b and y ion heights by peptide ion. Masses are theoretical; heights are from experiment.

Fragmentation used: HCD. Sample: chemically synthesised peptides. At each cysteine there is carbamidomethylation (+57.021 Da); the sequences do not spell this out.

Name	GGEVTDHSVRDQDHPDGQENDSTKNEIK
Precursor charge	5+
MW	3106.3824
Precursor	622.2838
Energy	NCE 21
# m/z, Abundance, label
115.0502, 9, b2
147.1128, 9, y1
244.0928, 31, b3
260.1969, 48, y2
343.1612, 12, b4
366.7162, 2, y6++
410.2322, 19, y7++
511.8941, 9, b14+++
524.7671, 7, y9++
525.5813, 100, y14+++
571.2676, 4, y15+++
577.2653, 7, b11++
582.5873, 8, b16+++
631.3774, 4, y5
644.2806, 2, b18+++
652.2961, 4, y17+++
681.8284, 9, y12++
687.2949, 11, b19+++
698.8080, 5, b13++
725.3091, 4, b20+++
732.4250, 3, y6
739.3419, 4, y13++
763.6515, 27, b21+++
767.3375, 55, b14++
787.8683, 12, y14++
950.0715, 6, b26+++

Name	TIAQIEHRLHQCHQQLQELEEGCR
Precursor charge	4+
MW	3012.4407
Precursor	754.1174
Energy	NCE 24
# m/z, Abundance, label
175.1190, 10, y1
215.1390, 8, b2
382.1738, 8, y6++
392.1711, 36, y3
414.2347, 14, b4
521.2137, 40, y4
584.9619, 18, b14+++
627.6481, 50, b15+++
650.2562, 72, y5
665.3428, 46, b16+++
708.0289, 76, b17+++
751.0432, 100, b18+++
763.3403, 64, y6
786.7028, 29, y18+++
788.7379, 32, b19+++
812.9099, 13, b13++
829.7170, 16, y19+++
831.7520, 27, b20+++
867.4117, 48, y20+++
876.9392, 15, b14++
892.3829, 66, y7
940.9684, 17, b15++
997.5105, 17, b16++
1020.4415, 32, y8
1133.5255, 19, y9

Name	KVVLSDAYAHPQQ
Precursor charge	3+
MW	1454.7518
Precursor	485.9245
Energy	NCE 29
# m/z, Abundance, label
147.0764, 100, y1
228.1707, 3, b2
275.1350, 3, y2
327.2391, 8, b3
357.2133, 3, b7++
372.1878, 24, y3
440.3231, 10, b4
527.3552, 3, b5
542.7929, 5, b10++
580.2838, 18, y5
642.3821, 30, b6
655.3486, 15, b12++
713.4192, 21, b7
743.3471, 11, y6
1084.5786, 3, b10

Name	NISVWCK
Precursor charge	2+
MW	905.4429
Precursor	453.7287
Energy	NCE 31
# m/z, Abundance, label
147.1128, 10, y1
228.1343, 22, b2
307.1435, 69, y2
315.1663, 3, b3
493.2228, 64, y3
592.2912, 17, y4
679.3232, 100, y5

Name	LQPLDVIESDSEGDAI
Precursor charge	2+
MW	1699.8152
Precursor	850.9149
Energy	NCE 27
# m/z, Abundance, label
132.1019, 24, y1
203.1390, 57, y2
242.1499, 83, b2
452.2867, 19, b4
504.2300, 14, y5
567.3137, 14, b5
666.3821, 100, b6
706.2890, 14, y7
779.4662, 95, b7
793.3210, 25, y8
908.5088, 52, b8
922.3636, 30, y9
995.5408, 13, b9
1035.4476, 15, y10
1110.5677, 16, b10
1197.5997, 16, b11
1326.6423, 12, b12
1459.6798, 19, y14
1498.6908, 23, b14

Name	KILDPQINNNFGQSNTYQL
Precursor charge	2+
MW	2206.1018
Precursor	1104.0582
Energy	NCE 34
# m/z, Abundance, label
132.1019, 8, y1
242.1863, 10, b2
260.1605, 45, y2
355.2704, 29, b3
423.2238, 14, y3
470.2973, 100, b4
524.2715, 2, y4
575.8144, 2, b10++
638.3144, 1, y5
649.3486, 3, b11++
677.8593, 2, b12++
695.4086, 22, b6
725.3464, 3, y6
741.8886, 2, b13++
785.4046, 2, b14++
808.4927, 33, b7
853.4050, 2, y7
892.9500, 2, b16++
910.4265, 2, y8
922.5356, 9, b8
1036.5786, 7, b9
1057.4949, 1, y9
1150.6215, 9, b10
1297.6899, 8, b11
1354.7114, 2, b12

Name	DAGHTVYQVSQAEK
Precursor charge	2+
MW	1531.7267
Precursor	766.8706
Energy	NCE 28
# m/z, Abundance, label
147.1128, 32, y1
187.0713, 6, b2
276.1554, 13, y2
347.1925, 31, y3
381.1517, 68, b4
475.2511, 9, y4
482.1994, 53, b5
486.2327, 7, b9++
562.2831, 48, y5
581.2678, 44, b6
629.2966, 13, b12++
645.3279, 46, y11++
661.3515, 23, y6
673.8386, 32, y12++
709.3572, 44, y13++
744.3311, 25, b7
789.4101, 32, y7
872.3897, 21, b8
952.4734, 100, y8
971.4581, 33, b9
1051.5419, 55, y9
1058.4901, 13, b10
1152.5895, 73, y10
1386.6284, 6, b13

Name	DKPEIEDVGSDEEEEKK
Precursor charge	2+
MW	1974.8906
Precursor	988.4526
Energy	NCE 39
# m/z, Abundance, label
147.1128, 37, y1
244.1292, 38, b2
275.2078, 91, y2
341.1819, 12, b3
404.2504, 41, y3
470.2245, 13, b4
533.2930, 51, y4
583.3086, 11, b5
662.3356, 40, y5
712.3512, 11, b6
791.3781, 47, y6
827.3781, 16, b7
866.8916, 8, y15++
906.4051, 18, y7
926.4465, 4, b8
993.4371, 20, y8
1050.4586, 100, y9
1070.5000, 5, b10
1149.5270, 52, y10
1185.5270, 4, b11
1264.5540, 39, y11
1393.5966, 36, y12
1506.6805, 26, y13
1635.7231, 8, y14
1732.7760, 9, y15

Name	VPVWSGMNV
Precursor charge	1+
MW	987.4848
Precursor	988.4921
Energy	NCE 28
# m/z, Abundance, label
197.1284, 56, b2
232.1292, 21, y2
296.1969, 58, b3
420.1911, 7, y4
482.2762, 89, b4
507.2231, 20, y5
569.3082, 67, b5
626.3297, 31, b6
693.3025, 100, y6
792.3709, 6, y7
871.4131, 69, b8
889.4236, 71, y8

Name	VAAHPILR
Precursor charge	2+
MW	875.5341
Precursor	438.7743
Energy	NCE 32
# m/z, Abundance, label
171.1128, 13, b2
175.1190, 8, y1
242.1499, 2, b3
249.6736, 3, y4++
288.2030, 1, y2
318.2030, 21, y5++
353.7216, 7, y6++
379.2088, 7, b4
389.2401, 14, y7++
401.2871, 2, y3
498.3398, 100, y4
589.3456, 1, b6
635.3987, 12, y5
706.4359, 16, y6
777.4730, 7, y7

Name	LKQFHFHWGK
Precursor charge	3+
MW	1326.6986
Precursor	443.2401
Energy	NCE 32
# m/z, Abundance, label
147.1128, 57, y1
204.1343, 54, y2
242.1863, 13, b2
264.1399, 13, y4++
370.2449, 10, b3
390.2136, 77, y3
406.2036, 27, y6++
479.7378, 16, y7++
527.2725, 100, y4
543.7670, 26, y8++
562.7931, 7, b8++
591.3038, 8, b9++
607.8145, 38, y9++
674.3409, 36, y5
811.3998, 20, y6
958.4683, 15, y7
1086.5269, 6, y8